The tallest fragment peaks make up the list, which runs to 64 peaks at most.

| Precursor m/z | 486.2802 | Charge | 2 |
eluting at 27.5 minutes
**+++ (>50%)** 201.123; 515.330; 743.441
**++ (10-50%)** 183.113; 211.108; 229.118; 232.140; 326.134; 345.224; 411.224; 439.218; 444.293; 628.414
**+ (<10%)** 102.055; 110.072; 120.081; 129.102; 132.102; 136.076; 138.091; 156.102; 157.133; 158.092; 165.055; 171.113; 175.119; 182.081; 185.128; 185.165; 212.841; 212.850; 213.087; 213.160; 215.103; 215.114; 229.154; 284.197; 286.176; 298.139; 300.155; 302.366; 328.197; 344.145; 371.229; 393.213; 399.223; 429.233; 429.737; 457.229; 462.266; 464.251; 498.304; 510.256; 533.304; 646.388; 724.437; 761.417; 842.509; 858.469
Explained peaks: 175.119: y(1) +R, 232.140: y(2) +G, 345.224: y(3) +I, 444.293: y(4) +V, 515.330: y(5) +A, 628.414: y(6) +I, 743.441: y(7) +D, 842.509: y(8) +V, 229.118: b(2) +EV, 344.145: b(3) +D, 457.229: b(4) +I, 158.092: y(1)-NH3, 215.114: y(2)-NH3, 328.197: y(3)-NH3, 498.304: y(5)-NH3, 211.108: b(2)-H2O, 326.134: b(3)-H2O, 439.218: b(4)-H2O, 510.256: b(5)-H2O, 102.055: a(1), 201.123: a(2), 429.233: a(4), 157.133: internal-IA-CO, 171.113: internal-AV, 185.128: internal-IA, 185.165: internal-VI-CO, 213.160: internal-VI, 215.103: internal-VD, 284.197: internal-IAV, 300.155: internal-DIA, 399.223: internal-VDIA
Rank 1: EVDIAVIGR, 99%
PTMs: none; Formula: C42H74N12O14; Calculated monoisotopic mass: 970.5447 Da; Precursor mass error: +1.1 ppm; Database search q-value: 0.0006; Species: Legionella pneumophila; Precursor neutral mass: 970.546 Da

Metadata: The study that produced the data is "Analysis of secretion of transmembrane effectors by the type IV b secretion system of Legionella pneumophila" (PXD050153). In terms of species, the sample is from Legionella pneumophila. The proteins underwent trypsin digestion. MS2 spectra: HCD, acquired on Q Exactive.